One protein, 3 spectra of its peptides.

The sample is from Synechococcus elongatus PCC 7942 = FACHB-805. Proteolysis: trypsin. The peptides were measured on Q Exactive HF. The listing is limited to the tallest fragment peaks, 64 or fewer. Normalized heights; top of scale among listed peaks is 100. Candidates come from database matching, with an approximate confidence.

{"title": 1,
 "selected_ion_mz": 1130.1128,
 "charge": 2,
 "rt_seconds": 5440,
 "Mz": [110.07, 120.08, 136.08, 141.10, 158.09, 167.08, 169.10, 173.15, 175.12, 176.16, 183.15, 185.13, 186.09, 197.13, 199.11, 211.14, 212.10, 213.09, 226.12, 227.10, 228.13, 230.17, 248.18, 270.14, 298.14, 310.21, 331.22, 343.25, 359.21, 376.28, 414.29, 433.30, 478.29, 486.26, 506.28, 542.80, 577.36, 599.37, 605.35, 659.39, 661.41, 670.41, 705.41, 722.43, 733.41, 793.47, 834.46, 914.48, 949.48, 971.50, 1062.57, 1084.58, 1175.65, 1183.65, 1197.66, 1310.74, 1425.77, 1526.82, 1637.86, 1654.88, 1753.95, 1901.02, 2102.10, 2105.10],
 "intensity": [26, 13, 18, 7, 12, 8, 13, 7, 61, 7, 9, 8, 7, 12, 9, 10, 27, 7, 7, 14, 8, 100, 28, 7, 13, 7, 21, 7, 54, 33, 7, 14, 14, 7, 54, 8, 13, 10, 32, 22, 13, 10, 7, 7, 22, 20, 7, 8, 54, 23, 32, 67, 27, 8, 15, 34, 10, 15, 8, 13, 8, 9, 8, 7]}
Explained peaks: y1 175.12, y10 1084.58, y10^2 542.80, y11 1197.66, y12 1310.74, y13 1425.77, y14 1526.82, y15 1654.88, y16 1753.95, y17 1901.02, b1 359.21, b2 506.28, b3 605.35, b4 733.41, b5 834.46, b6 949.48, b7 1062.57, b8 1175.65, y1-17 158.09, y15-17 1637.86, a1 331.22, a2 478.29, a3 577.36, a4 705.41, internal-PA-28 141.10, internal-PA 169.10, internal-LP-28 183.15, internal-AL 185.13, internal-LP 211.14, internal-VQ 228.13, immonium F 120.08, whole tag 230.17
Peptide candidates:
* [+229.1629]-EFVQTDLLPAVQQALSDR (prob. 99%)

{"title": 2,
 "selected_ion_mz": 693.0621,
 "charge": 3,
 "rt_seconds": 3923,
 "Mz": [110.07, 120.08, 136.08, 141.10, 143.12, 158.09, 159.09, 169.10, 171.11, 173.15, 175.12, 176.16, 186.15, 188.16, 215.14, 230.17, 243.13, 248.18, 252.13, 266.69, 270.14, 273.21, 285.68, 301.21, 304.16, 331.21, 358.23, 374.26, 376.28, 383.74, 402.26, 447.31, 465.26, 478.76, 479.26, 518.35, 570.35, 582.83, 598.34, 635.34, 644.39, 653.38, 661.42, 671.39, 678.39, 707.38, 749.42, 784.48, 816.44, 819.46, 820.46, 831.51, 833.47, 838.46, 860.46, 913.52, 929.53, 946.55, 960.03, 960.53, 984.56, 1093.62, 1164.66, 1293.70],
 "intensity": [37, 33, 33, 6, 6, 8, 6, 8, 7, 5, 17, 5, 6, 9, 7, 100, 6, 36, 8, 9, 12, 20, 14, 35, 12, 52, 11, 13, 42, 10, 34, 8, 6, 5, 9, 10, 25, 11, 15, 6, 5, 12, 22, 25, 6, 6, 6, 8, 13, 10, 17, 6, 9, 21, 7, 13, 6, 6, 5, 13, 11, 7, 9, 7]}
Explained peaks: y1 376.28, y2^2 266.69, y3 661.42, y3^2 331.21, y5 833.47, y6 946.55, y7 1093.62, y8 1164.66, y8^2 582.83, y9 1293.70, y13^2 838.46, b1 301.21, b2 402.26, b4 570.35, b5 671.39, b6 784.48, b7 913.52, b8 984.56, y3-17 644.39, y5-17 816.44, y6-17 929.53, y6-17^2 465.26, b5-18 653.38, a1 273.21, a2 374.26, internal-PA-28 141.10, internal-LG-28 143.12, internal-PA 169.10, internal-LG 171.11, internal-TL 215.14, internal-LE 243.13, internal-TPA-18 252.13, internal-TPA 270.14, immonium F 120.08, whole tag 230.17
Peptide candidates:
* [+229.1629]-ATPATLEAFLGDERK[+229.1629] (prob. 99%)

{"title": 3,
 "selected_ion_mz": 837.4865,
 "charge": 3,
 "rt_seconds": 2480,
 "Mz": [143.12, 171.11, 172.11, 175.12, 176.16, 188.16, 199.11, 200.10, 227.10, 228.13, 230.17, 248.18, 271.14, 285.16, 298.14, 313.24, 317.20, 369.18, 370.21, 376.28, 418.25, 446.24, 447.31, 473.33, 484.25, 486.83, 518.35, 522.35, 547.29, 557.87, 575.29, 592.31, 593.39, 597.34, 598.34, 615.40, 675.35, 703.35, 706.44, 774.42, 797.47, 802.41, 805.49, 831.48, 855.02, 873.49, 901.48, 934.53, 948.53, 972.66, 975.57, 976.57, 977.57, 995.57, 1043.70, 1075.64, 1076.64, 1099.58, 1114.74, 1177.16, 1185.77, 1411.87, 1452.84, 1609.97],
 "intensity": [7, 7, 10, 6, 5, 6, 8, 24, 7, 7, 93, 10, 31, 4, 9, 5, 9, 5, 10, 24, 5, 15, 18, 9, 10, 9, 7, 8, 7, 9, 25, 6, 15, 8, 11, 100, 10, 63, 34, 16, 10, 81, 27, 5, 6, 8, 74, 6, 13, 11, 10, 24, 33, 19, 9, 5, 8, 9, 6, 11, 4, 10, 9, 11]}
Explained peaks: y1 376.28, y2 447.31, y3 518.35, y4 615.40, y5 972.66, y5^2 486.83, y6 1043.70, y6^2 522.35, y7 1114.74, y7^2 557.87, y8 1185.77, y8^2 593.39, y10 1411.87, y10^2 706.44, y12 1609.97, y12^2 805.49, y13^2 855.02, b1 317.20, b2 446.24, b3 575.29, b4 703.35, b5 802.41, b6 901.48, b8 1099.58, b14^2 948.53, a2 418.25, a3 547.29, a4 675.35, a5 774.42, a6 873.49, precursor-18^3 831.48, internal-PT-28 171.11, internal-PT 199.11, internal-PE 227.10, internal-QV 228.13, internal-PEA 298.14, internal-PEAA 369.18, internal-PEAAAK[+229.1629] 797.47, whole tag 230.17
Peptide candidates:
* [+229.1629]-SEEQVVPTPEAAAK[+229.1629]PAAK[+229.1629] (prob. 99%)

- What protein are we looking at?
  DUF2996 domain-containing protein (Synpcc7942_1908, Q31LY1).

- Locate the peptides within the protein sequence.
  SEEQVVPTPEAAAKPAAK (2-19), EFVQTDLLPAVQQALSDR (33-50), ATPATLEAFLGDERK (107-121).

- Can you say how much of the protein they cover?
  51 of its 144 residues (35%).